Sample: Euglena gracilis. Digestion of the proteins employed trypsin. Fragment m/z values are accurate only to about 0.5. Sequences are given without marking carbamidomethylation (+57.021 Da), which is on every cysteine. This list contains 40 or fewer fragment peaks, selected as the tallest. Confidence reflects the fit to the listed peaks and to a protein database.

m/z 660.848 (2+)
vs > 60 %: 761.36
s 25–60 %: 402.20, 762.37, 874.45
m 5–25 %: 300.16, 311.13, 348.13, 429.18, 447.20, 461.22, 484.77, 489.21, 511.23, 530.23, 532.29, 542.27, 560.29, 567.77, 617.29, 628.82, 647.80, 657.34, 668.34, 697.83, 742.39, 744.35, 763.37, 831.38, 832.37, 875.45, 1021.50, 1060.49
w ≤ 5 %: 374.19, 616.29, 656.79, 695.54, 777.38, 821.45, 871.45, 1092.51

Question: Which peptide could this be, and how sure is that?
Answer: {"VSIM(ox)LPFDPTGK": 0.99}

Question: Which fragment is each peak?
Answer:
402.20	y4
761.36	y7
874.45	y8
1021.50	y9
511.23	y9^2
567.77	y10^2
300.16	b3
447.20	b4
560.29	b5
657.34	b6
744.35	y7-NH3
429.18	b4-H2O
542.27	b5-H2O
532.29	a5
762.37	y7 iso1
875.45	y8 iso1

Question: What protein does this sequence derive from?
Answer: 40S ribosomal protein S3 (A0A7L5NVN2), residues 188 to 199.

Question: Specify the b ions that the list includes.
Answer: b3, b4, b5 and b6.